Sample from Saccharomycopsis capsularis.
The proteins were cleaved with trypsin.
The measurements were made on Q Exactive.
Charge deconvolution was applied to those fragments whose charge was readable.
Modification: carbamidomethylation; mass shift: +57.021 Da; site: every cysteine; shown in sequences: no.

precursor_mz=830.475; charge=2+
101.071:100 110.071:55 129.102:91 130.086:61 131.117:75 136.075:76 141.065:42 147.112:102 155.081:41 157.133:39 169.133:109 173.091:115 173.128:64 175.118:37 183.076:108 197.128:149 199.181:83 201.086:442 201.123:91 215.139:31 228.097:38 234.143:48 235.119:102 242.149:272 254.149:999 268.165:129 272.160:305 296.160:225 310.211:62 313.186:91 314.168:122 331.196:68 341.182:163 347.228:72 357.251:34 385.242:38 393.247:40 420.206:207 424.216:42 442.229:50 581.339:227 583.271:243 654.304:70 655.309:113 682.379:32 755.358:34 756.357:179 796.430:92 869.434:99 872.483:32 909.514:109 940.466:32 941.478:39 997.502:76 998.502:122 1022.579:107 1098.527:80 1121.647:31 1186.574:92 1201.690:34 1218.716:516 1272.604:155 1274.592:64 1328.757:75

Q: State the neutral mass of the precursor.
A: In daltons, 1658.935, from (m/z − 1.00728) × 2.

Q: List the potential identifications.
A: EALQPVIVNTPHLTK
Confidence in the match: very strong

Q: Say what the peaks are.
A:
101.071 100 imm(Q)
110.071 55 imm(H)
129.102 91 y1-H2O+
130.086 61 y1-NH3+
131.117 75 ?
136.075 76 ?
141.065 42 ?
147.112 102 y1+
155.081 41 ?
157.133 39 ?
169.133 109 ?
173.091 115 a2+
173.128 64 ?
175.118 37 ?
183.076 108 b2-H2O+
197.128 149 ?
199.181 83 ?
201.086 442 b2+
201.123 91 ?
215.139 31 ?
228.097 38 ?
234.143 48 ?
235.119 102 ?
242.149 272 ?
254.149 999 ?
268.165 129 ?
272.160 305 ?
296.160 225 b3-H2O+
310.211 62 PVI internal
313.186 91 ALQ internal
314.168 122 b3+
331.196 68 ?
341.182 163 ?
347.228 72 ?
357.251 34 ?
385.242 38 ?
393.247 40 ?
420.206 207 ?
424.216 42 b4-H2O+
442.229 50 b4+
581.339 227 ?
583.271 243 ?
654.304 70 ?
655.309 113 ?
682.379 32 ?
755.358 34 ?
756.357 179 ?
796.430 92 ?
869.434 99 ?
872.483 32 ?
909.514 109 y8+
940.466 32 ?
941.478 39 ?
997.502 76 ?
998.502 122 ?
1022.579 107 ?
1098.527 80 ?
1121.647 31 ?
1186.574 92 ?
1201.690 34 y11-NH3+
1218.716 516 y11+
1272.604 155 ?
1274.592 64 ?
1328.757 75 y12-H2O+

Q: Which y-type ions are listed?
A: y1, y8 and y11.

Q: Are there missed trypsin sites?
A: None were missed.